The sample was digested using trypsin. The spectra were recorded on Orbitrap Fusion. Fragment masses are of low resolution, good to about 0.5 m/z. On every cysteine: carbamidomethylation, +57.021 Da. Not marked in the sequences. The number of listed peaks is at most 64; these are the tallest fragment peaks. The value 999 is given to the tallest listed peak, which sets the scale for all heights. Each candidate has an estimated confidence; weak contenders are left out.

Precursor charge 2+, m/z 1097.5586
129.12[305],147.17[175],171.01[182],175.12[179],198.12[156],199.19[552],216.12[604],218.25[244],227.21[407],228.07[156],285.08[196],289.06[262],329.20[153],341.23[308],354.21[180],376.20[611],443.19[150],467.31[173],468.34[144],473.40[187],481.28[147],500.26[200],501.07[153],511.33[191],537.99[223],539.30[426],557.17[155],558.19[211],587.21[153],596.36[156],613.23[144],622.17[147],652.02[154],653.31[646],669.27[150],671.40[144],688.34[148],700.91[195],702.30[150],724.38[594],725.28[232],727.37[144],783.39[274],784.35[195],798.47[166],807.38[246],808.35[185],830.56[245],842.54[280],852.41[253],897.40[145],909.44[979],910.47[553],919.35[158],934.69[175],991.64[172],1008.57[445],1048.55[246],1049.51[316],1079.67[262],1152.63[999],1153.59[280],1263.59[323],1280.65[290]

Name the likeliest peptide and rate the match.
1. IINTSSGAGLQGSVGQANYSAAK, very strong, 99%

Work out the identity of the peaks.
y1-H2O at 129.12; y1 at 147.17; a2 at 199.19; y2 at 218.25; b2 at 227.21; y3 at 289.06; b3 at 341.23; y4 at 376.20; b5-H2O at 511.33; y5 at 539.30; y6 at 653.31; y7 at 724.38; y7 M+1 at 725.28; b8-NH3 at 727.37; b9-H2O at 783.39; y8 at 852.41; b10-NH3 at 897.40; y9 at 909.44; y9 M+1 at 910.47; y10 at 1008.57; y12 at 1152.63; y12 M+1 at 1153.59; y13-NH3 at 1263.59; y13 at 1280.65

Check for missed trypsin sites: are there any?
Count: 0.

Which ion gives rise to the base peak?
What appears at m/z 1152.63 is y12, namely the last 12 residues (GSVGQANYSAAK), charge 1+.